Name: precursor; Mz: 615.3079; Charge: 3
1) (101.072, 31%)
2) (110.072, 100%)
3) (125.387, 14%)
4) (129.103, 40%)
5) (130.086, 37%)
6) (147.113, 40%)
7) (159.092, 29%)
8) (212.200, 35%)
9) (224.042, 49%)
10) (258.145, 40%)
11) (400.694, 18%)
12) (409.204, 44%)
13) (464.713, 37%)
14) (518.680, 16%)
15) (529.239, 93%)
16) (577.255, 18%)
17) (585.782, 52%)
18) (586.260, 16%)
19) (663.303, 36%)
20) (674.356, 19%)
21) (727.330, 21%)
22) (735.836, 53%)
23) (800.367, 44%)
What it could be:
1. ERFTEHQEIWNVQK (65%)
2. ERFTEHQELWNVQK (35%)
These differ only by I and L, which have the same mass.
Precursor neutral mass: 1842.902 Da
Explained peaks (top candidate): {"y1": 147.113, "y5": 674.356, "b5": 663.303, "b6": 800.367, "b6 2+": 400.694, "b7 2+": 464.713, "b8 2+": 529.239, "b9 2+": 585.782, "b11 2+": 735.836, "y1-H2O": 129.103, "y1-NH3": 130.086, "y2-NH3": 258.145, "b11-NH3 2+": 727.330, "imm Q": 101.072, "imm H": 110.072, "imm W": 159.092}

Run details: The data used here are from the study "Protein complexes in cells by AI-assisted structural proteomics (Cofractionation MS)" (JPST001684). Organism: Bacillus subtilis subsp. subtilis str. 168. Experimental condition: strain: 168. The digestion used trypsin. The mass spectrometer used for acquisition was Q Exactive.